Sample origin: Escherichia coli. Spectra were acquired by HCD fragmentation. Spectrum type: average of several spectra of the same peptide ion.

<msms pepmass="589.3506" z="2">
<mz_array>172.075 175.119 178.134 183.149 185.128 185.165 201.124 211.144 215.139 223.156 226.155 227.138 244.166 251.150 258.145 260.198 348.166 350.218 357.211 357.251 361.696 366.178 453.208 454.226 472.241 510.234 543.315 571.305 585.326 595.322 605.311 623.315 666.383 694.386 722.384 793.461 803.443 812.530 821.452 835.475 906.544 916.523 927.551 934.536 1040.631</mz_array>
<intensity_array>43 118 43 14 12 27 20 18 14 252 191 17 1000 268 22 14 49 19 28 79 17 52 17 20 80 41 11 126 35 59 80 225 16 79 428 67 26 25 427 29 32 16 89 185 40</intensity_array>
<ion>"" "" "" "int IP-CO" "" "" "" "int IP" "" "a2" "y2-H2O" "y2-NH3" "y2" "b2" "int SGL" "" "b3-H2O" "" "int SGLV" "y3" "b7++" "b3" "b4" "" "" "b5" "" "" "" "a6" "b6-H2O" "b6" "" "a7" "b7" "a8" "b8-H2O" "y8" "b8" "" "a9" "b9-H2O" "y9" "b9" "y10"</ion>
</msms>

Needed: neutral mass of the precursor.
Taking the proton mass 1.00728 off the m/z and then multiplying by 2 gives 1176.687 Da.

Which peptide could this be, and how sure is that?
HLDSGLVVIPK - confident, 99%

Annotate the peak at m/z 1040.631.
m/z: 1040.631 | Ion: y10 | Description: the last 10 residues (LDSGLVVIPK), charge 1+